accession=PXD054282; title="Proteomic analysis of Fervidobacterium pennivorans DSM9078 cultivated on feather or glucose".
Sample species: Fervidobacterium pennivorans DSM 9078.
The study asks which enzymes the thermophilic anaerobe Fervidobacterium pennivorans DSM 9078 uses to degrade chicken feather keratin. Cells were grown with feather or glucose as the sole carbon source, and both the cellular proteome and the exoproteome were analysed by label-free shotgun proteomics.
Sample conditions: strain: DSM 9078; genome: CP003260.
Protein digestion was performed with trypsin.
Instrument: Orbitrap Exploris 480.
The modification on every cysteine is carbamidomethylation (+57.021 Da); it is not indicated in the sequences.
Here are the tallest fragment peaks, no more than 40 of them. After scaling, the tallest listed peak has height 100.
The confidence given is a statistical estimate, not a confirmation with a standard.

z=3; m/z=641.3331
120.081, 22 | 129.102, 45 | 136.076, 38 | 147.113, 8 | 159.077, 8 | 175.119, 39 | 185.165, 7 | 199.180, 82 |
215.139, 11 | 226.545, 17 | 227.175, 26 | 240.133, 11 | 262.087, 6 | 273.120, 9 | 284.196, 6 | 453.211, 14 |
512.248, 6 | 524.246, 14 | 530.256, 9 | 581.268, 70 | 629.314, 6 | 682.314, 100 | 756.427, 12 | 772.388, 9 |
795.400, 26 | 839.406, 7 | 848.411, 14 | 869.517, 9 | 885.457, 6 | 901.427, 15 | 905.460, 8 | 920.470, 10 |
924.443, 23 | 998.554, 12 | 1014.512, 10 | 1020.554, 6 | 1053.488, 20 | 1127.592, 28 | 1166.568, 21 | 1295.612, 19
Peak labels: 175.119 y1 +R; 453.211 y3 +YD; 524.246 y4 +A; 581.268 y5 +G; 682.314 y6 +T; 795.400 y7 +I; 924.443 y8 +E; 1053.488 y9 +E; 1166.568 y10 +L; 1295.612 y11 +E; 848.411 y15++; 227.175 b2 +LL; 284.196 b3 +G; 756.427 b7; 869.517 b8 +L; 998.554 b9 +E; 1127.592 b10 +E; 273.120 y2-NH3; 839.406 y15-H2O++; 199.180 a2; 159.077 internal-TG; 215.139 internal-IT; 136.076 imm Y
Candidate: LLGSQKELEEITGAYDR
Confidence: high
Molecular formula: C83H136N22O30
Calculated monoisotopic mass: 1920.9793 Da
Mass error: -0.9 ppm
Backbone bonds with an ion: 12 of 16
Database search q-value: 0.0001
From protein: CheY-like receiver domain-containing protein (Ferpe_1330, H9UD14)
Order taken from the database: S4-K6, Y15-D16